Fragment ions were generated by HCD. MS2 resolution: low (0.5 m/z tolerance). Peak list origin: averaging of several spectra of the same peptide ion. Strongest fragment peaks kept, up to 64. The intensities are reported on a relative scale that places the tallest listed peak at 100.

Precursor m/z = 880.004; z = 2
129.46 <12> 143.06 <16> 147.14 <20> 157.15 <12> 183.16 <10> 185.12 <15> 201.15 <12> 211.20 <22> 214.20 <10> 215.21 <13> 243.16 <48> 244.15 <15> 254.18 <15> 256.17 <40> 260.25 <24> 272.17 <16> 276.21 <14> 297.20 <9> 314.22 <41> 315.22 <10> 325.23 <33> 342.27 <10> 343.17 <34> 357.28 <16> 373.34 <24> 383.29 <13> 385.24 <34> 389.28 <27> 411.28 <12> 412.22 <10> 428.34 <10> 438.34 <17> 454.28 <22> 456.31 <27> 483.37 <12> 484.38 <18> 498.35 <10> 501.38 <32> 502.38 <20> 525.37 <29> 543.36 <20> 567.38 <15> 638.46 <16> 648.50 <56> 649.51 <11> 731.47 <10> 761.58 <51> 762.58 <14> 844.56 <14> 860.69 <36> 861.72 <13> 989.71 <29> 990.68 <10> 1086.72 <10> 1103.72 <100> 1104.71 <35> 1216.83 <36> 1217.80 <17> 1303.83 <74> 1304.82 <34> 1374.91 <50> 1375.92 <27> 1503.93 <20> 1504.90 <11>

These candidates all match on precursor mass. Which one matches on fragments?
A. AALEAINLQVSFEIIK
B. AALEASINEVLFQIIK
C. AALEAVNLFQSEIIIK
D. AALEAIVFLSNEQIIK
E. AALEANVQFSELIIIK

It is B, AALEASINEVLFQIIK.

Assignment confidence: very strong
Peaks accounted for: b2 143.06; y1 147.14; b3 256.17; y2 260.25; a4 357.28; y3 373.34; b4 385.24; a5 428.34; b5-18 438.34; b5 456.31; y4-18 483.37; y4-17 484.38; y4 501.38; b6-18 525.37; b6 543.36; b7-18 638.46; y5 648.50; y5 isotope 649.51; y6 761.58; y6 isotope 762.58; y15^2+ 844.56; y7 860.69; y7 isotope 861.72; y8 989.71; y8 isotope 990.68; y9-17 1086.72; y9 1103.72; y9 isotope 1104.71; y10 1216.83; y10 isotope 1217.80; y11 1303.83; y11 isotope 1304.82; y12 1374.91; y12 isotope 1375.92; y13 1503.93; y13 isotope 1504.90